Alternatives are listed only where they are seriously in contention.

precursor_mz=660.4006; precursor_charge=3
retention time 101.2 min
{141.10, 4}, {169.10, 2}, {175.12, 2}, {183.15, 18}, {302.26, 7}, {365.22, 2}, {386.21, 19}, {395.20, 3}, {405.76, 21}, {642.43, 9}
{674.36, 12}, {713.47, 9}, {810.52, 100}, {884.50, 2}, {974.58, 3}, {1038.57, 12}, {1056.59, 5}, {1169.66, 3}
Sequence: GRSLM[Oxidation]LPIATLPAAGLLLR
ID confidence: good
Competing matches: none
Mods: oxidation on M5
Formula: C89H159N25O23S
Mass error: +1.9 ppm
Explained intensity: 86%
Bond coverage: 8 of 18
Specificity: one end was not made by the enzyme
Order not fixed by the main ion series: G1-L6, A9-T10, A14-L18
Assignments:
{141.10, 4} internal PA-CO, {169.10, 2} internal PA, {175.12, 2} y1, {183.15, 18} none, {302.26, 7} none, {365.22, 2} none, {386.21, 19} b7++, {395.20, 3} none, {405.76, 21} y8++, {642.43, 9} y6
{674.36, 12} b6, {713.47, 9} y7, {810.52, 100} y8, {884.50, 2} b8, {974.58, 3} none, {1038.57, 12} b10-H2O, {1056.59, 5} b10, {1169.66, 3} b11

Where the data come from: Protease used: trypsin. Acquired on Q Exactive.